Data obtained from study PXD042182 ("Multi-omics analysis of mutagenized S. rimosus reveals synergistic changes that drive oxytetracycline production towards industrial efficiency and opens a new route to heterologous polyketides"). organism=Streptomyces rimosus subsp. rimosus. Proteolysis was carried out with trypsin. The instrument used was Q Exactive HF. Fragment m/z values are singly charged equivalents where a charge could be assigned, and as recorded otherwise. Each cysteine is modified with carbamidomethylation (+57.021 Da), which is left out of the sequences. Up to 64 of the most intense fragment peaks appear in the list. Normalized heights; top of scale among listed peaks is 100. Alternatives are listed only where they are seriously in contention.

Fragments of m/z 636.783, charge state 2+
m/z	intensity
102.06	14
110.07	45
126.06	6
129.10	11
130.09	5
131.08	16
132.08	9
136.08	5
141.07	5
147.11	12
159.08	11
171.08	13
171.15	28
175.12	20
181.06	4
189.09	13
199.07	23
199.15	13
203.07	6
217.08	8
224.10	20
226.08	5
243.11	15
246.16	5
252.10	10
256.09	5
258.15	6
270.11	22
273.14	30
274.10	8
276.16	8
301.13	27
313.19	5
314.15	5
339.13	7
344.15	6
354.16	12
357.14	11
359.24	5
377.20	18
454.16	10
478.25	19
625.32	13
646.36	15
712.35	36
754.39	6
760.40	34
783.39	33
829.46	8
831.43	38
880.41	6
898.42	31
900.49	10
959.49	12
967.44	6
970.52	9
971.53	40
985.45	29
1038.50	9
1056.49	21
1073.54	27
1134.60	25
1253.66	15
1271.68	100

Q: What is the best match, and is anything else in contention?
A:
1) ESASDASFTTEK [99%]

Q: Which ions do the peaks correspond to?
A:
- 102.06: a1
- 129.10: y1-H2O
- 130.09: y1-NH3
- 147.11: y1
- 189.09: a2
- 199.07: b2-H2O
- 217.08: b2
- 256.09: internal ASD-H2O
- 258.15: y2-H2O
- 270.11: b3-H2O
- 274.10: internal ASD
- 276.16: y2
- 357.14: b4-H2O
- 377.20: y3
- 478.25: y4
- 625.32: y5
- 712.35: y6
- 783.39: y7
- 880.41: y8-H2O
- 898.42: y8
- 967.44: y9-H2O
- 985.45: y9
- 1056.49: y10

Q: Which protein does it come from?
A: L,D-transpeptidase LppS (lppS2, A0ABY3YUX6), residues 116 to 127.

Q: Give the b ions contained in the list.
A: b2.